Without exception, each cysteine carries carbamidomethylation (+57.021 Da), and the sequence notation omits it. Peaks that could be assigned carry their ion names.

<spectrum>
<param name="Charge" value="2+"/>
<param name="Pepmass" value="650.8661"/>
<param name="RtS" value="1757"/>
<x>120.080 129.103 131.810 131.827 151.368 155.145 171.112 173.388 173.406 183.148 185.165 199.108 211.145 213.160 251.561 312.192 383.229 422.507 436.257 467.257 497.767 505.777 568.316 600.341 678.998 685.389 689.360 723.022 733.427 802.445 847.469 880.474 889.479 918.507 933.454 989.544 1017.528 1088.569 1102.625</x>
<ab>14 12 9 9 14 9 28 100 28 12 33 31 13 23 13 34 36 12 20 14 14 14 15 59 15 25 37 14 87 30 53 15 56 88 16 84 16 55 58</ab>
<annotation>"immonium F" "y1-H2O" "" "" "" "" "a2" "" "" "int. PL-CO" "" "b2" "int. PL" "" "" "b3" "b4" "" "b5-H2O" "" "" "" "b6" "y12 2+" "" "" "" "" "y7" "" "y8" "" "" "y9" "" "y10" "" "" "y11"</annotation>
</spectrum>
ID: TPLAANPVFTAAK
Probability: 99%
Alternative assignments: -
Modifications: none
Formula: C60H97N15O17
Backbone bonds with an ion: 6 of 12
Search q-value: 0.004
Protein's organism: Ferrimicrobium acidiphilum
Stretches of unproven order: P7-K13

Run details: The sample under study is from Ferrimicrobium acidiphilum DSM 19497. The sample: run type: fraction series; strain: DSM 19497; material: cells; fraction: basic reverse phase fraction 11. Enzyme: trypsin. Run on Orbitrap Fusion, fragmented with HCD.